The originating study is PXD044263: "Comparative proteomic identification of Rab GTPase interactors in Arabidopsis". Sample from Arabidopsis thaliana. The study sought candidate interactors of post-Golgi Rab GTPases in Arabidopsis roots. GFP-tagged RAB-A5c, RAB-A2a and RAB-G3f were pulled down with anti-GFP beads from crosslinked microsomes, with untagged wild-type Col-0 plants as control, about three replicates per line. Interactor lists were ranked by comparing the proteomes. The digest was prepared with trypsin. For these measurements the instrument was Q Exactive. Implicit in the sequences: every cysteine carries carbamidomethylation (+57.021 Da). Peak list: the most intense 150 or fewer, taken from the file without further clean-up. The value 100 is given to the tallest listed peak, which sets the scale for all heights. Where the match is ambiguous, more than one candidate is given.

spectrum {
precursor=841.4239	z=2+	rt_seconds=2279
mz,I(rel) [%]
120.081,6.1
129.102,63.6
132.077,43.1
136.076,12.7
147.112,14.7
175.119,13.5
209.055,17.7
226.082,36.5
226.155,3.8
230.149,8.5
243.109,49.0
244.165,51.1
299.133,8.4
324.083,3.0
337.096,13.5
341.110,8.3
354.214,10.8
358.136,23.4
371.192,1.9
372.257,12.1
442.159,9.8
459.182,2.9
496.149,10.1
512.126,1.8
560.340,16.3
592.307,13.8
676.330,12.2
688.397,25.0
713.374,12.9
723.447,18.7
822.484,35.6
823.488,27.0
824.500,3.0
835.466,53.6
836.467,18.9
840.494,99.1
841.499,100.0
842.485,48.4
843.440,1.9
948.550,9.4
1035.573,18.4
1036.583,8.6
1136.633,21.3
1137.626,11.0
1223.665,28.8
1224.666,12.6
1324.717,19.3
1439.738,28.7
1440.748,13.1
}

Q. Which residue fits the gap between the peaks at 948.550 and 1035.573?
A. That is a gap of 87.023, so it matches serine (S) (residue mass 87.032).

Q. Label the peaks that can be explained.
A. y1-H2O (129.102), y8 (835.466), y2 (244.165), b2 (243.109), b2-NH3 (226.082), y12 (1223.665), y14 (1439.738), y7 (688.397), b3 (358.136), y11 (1136.633), y13 (1324.717), y8 isotope (836.467), y10 (1035.573), y5 (560.340), y1 (147.112), y14 isotope (1440.748), y12 isotope (1224.666), y3 (372.257), b4-NH3 (442.159), y9 (948.550), y10 isotope (1036.583), TK internal (230.149), b3-NH3 (341.110), imm. F (120.081), y2-H2O (226.155), b4 (459.182)

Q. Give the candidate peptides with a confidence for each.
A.
  NQDTSTSIFGASTKPK: confident

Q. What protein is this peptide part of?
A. Spatacsin carboxy-terminus protein (At4g39420, F4JW20), residues 2519 to 2534; it is shared, with other genes numbering 4.

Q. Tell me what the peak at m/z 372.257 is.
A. That peak, m/z 372.257, is y3: the last 3 residues (KPK), charge 1+.

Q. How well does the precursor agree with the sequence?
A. The mass error is +0.8 ppm, as the calculated m/z is 841.4232.